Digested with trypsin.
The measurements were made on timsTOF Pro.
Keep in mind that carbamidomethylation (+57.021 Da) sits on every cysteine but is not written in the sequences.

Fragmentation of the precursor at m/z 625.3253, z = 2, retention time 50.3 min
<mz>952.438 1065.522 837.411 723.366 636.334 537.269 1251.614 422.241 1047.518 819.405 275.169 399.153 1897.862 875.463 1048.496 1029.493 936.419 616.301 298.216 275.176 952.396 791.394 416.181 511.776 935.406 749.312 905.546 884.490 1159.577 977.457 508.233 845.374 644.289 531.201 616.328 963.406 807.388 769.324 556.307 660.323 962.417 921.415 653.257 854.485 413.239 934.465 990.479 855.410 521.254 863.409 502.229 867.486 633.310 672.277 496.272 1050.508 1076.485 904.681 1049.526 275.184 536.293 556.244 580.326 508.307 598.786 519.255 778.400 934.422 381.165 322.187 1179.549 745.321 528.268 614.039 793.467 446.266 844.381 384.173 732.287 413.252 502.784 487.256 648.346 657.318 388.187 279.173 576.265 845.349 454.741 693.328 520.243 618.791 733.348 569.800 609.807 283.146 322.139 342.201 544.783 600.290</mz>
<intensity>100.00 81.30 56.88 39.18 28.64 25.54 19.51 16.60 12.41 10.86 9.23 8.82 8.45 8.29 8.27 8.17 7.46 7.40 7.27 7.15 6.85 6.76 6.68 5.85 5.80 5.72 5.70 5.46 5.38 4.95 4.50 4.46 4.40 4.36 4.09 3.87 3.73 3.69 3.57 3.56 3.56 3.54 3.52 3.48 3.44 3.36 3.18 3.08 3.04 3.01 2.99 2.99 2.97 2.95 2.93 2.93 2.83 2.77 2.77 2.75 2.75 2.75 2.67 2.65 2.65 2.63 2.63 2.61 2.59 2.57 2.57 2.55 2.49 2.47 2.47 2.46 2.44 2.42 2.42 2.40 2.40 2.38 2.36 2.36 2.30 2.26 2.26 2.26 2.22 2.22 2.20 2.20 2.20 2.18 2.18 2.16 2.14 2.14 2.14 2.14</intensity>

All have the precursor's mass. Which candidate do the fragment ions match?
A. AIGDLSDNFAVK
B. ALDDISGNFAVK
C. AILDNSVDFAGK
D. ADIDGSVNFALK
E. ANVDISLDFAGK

Which one? C, AILDNSVDFAGK.

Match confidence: firm
Assigned peaks:
m/z 952.438: y9
m/z 1065.522: y10
m/z 837.411: y8
m/z 723.366: y7
m/z 636.334: y6
m/z 537.269: y5
m/z 422.241: y4
m/z 1047.518: y10-H2O
m/z 819.405: y8-H2O
m/z 275.169: y3
m/z 1048.496: y10-NH3
m/z 1029.493: b10-NH3
m/z 298.216: b3
m/z 416.181: internal DNSV
m/z 935.406: y9-NH3
m/z 616.328: parent-H2O²⁺
m/z 413.239: b4
m/z 519.255: y5-H2O
m/z 934.422: y9-H2O
m/z 520.243: y5-NH3
m/z 342.201: internal ILD